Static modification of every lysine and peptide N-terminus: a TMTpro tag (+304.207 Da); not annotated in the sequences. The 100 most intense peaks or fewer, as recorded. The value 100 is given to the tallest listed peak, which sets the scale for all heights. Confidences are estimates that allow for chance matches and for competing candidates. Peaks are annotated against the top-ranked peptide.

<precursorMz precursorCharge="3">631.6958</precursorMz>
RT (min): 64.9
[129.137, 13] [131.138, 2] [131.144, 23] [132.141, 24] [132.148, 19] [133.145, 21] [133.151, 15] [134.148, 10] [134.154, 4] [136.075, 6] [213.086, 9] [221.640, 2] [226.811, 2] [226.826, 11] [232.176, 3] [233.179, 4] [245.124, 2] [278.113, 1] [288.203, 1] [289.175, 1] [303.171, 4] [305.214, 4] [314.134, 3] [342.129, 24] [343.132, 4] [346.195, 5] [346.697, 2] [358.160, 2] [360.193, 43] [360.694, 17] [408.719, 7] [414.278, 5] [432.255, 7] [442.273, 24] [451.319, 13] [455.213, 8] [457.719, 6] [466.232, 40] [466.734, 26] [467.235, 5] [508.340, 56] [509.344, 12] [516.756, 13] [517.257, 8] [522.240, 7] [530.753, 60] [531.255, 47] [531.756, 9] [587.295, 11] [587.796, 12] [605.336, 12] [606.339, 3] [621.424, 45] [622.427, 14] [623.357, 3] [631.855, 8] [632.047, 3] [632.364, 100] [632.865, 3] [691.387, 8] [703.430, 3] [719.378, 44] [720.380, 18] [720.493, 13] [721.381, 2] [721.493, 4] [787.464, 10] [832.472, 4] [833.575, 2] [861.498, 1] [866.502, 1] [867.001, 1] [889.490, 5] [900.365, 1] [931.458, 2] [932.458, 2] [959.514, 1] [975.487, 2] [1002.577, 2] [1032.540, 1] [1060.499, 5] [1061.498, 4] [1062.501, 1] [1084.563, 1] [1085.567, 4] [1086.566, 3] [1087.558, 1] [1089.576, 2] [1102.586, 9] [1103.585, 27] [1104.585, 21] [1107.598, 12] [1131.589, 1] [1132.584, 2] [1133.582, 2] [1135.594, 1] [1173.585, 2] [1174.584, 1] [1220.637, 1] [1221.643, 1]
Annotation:
mz,ion
451.319,y1 +K
508.340,y2 +G
621.424,y3 +L
720.493,y4 +V
833.575,y5 +L
442.273,b1 +H
221.640,b1²⁺
605.336,b2 +Y
303.171,b2²⁺
719.378,b3 +N
360.193,b3²⁺
408.719,b4²⁺ +P
931.458,b5 +D
466.232,b5²⁺
1060.499,b6 +E
530.753,b6²⁺
1173.585,b7 +L
587.295,b7²⁺
457.719,b5-NH3²⁺
522.240,b6-NH3²⁺
414.278,a1
691.387,a3
213.086,int PD
278.113,int YN
342.129,int PDE
358.160,int DEL
455.213,int PDEL
136.075,imm(Y)
305.214,whole tag
129.137,reporter ion
131.138,reporter ion
131.144,reporter ion
132.141,reporter ion
132.148,reporter ion
133.145,reporter ion
133.151,reporter ion
134.148,reporter ion
134.154,reporter ion
343.132,int PDE iso1
360.694,b3²⁺ iso1
466.734,b5²⁺ iso1
467.235,b5²⁺ iso2
509.344,y2 iso1
531.255,b6²⁺ iso1
531.756,b6²⁺ iso2
587.796,b7²⁺ iso1
606.339,b2 iso1
622.427,y3 iso1
720.380,b3 iso1
721.381,b3 iso2
721.493,y4 iso1
932.458,b5 iso1
1061.498,b6 iso1
1062.501,b6 iso2
1174.584,b7 iso1
Peptide matches:
* HYNPDELVLGK (50%)
* HYNPDEIVLGK (50%)
The sequence fits with Ile and with Leu.
Observed mass: 1892.066 Da

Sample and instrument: Proteins were subjected to digestion with trypsin. Run on Orbitrap Fusion Lumos.